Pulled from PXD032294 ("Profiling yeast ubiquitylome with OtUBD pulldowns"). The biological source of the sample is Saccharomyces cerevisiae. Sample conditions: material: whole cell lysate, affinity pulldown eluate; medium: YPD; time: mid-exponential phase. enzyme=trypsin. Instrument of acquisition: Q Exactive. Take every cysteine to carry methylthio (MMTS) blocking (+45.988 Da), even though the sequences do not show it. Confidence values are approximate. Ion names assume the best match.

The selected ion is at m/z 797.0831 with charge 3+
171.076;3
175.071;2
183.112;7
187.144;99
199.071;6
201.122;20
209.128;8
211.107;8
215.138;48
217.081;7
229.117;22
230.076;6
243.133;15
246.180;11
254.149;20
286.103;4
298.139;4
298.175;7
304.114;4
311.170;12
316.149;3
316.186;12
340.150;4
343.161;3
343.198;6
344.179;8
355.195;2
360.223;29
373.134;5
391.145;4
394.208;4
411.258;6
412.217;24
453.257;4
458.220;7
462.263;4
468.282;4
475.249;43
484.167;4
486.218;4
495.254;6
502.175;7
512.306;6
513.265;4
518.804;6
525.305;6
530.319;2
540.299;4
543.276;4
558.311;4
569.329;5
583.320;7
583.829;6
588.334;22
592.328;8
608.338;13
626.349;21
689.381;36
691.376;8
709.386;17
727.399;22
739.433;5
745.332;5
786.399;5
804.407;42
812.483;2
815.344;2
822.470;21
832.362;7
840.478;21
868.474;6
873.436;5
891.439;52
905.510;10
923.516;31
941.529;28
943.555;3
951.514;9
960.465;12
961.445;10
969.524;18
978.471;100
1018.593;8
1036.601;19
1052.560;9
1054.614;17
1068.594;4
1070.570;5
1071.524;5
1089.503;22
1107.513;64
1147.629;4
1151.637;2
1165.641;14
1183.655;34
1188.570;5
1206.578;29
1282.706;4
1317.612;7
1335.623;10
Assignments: nothing assigned
Match: unassigned
Observed mass: 2388.227 Da